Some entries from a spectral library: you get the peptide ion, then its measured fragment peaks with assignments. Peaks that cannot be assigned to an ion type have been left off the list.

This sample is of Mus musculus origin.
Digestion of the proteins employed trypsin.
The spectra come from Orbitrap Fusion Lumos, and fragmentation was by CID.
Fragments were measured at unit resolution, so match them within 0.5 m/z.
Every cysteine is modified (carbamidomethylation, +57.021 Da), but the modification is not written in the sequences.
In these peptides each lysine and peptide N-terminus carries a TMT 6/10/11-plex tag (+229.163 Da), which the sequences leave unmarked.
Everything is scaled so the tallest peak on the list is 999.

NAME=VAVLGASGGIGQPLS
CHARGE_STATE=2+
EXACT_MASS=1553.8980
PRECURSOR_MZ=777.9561
mz	Relative	label
298.13	40	y3-H2O
316.22	292	y3
329.27	28	b1
499.21	81	b3
500.18	19	b3 isotope
501.25	83	y5
612.32	75	b4
711.32	35	y8-NH3
728.34	55	y8
740.44	113	b6
741.50	22	b6 isotope
768.88	217	prec-H2O²⁺
815.33	65	y9
827.37	55	b7
941.50	46	b9
943.41	43	y11
1054.60	320	b10
1056.44	51	y12
1111.62	47	b11
1226.51	24	y14
1239.88	999	b12
Chance of being right: 99%